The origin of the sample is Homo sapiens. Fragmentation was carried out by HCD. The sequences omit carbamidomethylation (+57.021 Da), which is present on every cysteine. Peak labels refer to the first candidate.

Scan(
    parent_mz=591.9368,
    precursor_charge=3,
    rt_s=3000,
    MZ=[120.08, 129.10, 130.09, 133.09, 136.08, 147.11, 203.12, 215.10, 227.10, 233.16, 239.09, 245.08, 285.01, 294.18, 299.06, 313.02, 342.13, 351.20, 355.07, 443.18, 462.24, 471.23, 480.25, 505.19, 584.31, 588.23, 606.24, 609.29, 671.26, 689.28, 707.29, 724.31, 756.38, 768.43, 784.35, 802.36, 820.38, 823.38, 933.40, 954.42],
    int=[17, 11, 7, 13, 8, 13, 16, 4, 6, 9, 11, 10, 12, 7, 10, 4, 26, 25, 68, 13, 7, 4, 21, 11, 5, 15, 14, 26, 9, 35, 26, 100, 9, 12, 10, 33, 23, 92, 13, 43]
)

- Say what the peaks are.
  y(1) +K 147.11 | y(2) +F 294.18 | y(3) +G 351.20 | y(4) +E 480.25 | y(5) +E 609.29 | y(6) +D 724.31 | y(7) +V 823.38 | y(8) +M 954.42 | b(4) 443.18 | b(5) +Y 606.24 | b(6) +T 707.29 | b(7) +L 820.38 | y(1)-H2O 129.10 | y(1)-NH3 130.09 | y(4)-H2O 462.24 | b(5)-H2O 588.23 | b(6)-H2O 689.28 | b(7)-H2O 802.36 | b(8)-H2O 933.40 | internal VD 215.10 | internal ED 245.08 | internal PED 342.13 | internal PEDY 505.19 | immonium F 120.08 | immonium Y 136.08

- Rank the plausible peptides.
  TPEDYTLMVDEEGFK
Conf.: confident

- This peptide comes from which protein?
  Cytosolic arginine sensor for mTORC1 subunit 1 (CASTOR1, Q8WTX7), residues 47 to 61.

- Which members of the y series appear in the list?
  y1, y2, y3, y4, y5, y6, y7 and y8.

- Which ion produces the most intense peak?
  At m/z 724.31: y(6), corresponding to the last 6 residues (DEEGFK), charge 1+.

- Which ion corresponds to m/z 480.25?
  m/z 480.25 is y(4): the last 4 residues (EGFK), charge 1+.